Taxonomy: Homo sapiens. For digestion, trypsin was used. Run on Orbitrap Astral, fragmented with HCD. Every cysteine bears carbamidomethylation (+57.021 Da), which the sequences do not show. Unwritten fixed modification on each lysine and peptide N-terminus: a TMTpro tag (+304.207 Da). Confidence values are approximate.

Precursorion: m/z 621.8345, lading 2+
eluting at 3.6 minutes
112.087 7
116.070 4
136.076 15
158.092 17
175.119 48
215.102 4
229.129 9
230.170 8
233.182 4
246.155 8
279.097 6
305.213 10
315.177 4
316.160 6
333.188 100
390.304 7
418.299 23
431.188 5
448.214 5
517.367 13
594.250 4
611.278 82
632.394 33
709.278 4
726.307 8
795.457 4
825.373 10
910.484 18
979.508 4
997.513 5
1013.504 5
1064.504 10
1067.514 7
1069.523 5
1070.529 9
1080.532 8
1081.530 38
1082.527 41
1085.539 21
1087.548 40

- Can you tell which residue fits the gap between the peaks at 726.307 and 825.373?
  The spacing comes out at 99.066. That corresponds to valine (V), residue mass 99.068.

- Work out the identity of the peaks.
    112.087 immonium R-NH3
  136.076 immonium Y
  158.092 y(1)-NH3
  175.119 y(1)
  215.102 VD internal
  229.129 y(2)-NH3
  246.155 y(2)
  279.097 DY internal
  305.213 whole tag
  315.177 y(3)-H2O
  316.160 y(3)-NH3
  333.188 y(3)
  390.304 a(1)
  418.299 b(1)
  431.188 y(4)-NH3
  448.214 y(4)
  517.367 b(2)
  594.250 y(5)-NH3
  611.278 y(5)
  632.394 b(3)
  709.278 y(6)-NH3
  726.307 y(6)
  795.457 b(4)
  825.373 y(7)
  910.484 b(5)
  979.508 b(6)-H2O
  997.513 b(6)

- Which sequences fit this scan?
  LVDYDSAR
Est. probability: 0.99

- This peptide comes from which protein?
  Amphiphysin (AMPH, P49418), residues 142 to 149 (other genes whose proteins hold it: 2).

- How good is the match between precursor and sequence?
  Theory gives m/z 621.8361; the error is then -2.6 ppm.